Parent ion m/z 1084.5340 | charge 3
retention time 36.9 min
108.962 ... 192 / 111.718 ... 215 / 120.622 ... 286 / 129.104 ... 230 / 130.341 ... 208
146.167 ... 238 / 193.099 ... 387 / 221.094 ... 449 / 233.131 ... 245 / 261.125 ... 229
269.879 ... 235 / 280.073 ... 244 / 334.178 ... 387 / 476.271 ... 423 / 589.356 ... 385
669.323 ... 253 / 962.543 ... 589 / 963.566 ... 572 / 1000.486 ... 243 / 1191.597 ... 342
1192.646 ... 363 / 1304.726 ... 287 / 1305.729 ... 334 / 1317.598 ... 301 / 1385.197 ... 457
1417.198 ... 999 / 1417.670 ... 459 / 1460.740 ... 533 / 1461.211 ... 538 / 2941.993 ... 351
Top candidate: GYISPYM[+15.9949]ITDTDKM[+15.9949]EAVLNDPYILITDK
P(correct): 60%
Runners-up: -
Neutral mass: 3250.580 Da
Explained peaks:
108.962 ... 192 = unknown / 111.718 ... 215 = unknown / 120.622 ... 286 = unknown / 129.104 ... 230 = y1-H2O / 130.341 ... 208 = unknown
146.167 ... 238 = unknown / 193.099 ... 387 = a2 / 221.094 ... 449 = b2 / 233.131 ... 245 = unknown / 261.125 ... 229 = unknown
269.879 ... 235 = unknown / 280.073 ... 244 = unknown / 334.178 ... 387 = b3 / 476.271 ... 423 = y4 / 589.356 ... 385 = y5
669.323 ... 253 = unknown / 962.543 ... 589 = y8 / 963.566 ... 572 = unknown / 1000.486 ... 243 = unknown / 1191.597 ... 342 = unknown
1192.646 ... 363 = unknown / 1304.726 ... 287 = y11 / 1305.729 ... 334 = y11+i / 1317.598 ... 301 = unknown / 1385.197 ... 457 = unknown
1417.198 ... 999 = unknown / 1417.670 ... 459 = unknown / 1460.740 ... 533 = unknown / 1461.211 ... 538 = unknown / 2941.993 ... 351 = unknown

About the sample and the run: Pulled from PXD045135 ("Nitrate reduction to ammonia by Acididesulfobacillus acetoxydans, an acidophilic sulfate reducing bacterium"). Source species: Acididesulfobacillus acetoxydans. Experimental condition: strain: DSM 29876; material: cells; medium: anoxic basal medium with glycerol and yeast extract; time: mid-exponential phase; treatment: nitrate as electron acceptor (20 mM nitrate). Enzymatic digestion was performed using trypsin. Measured on Orbitrap Exploris 480 (HCD).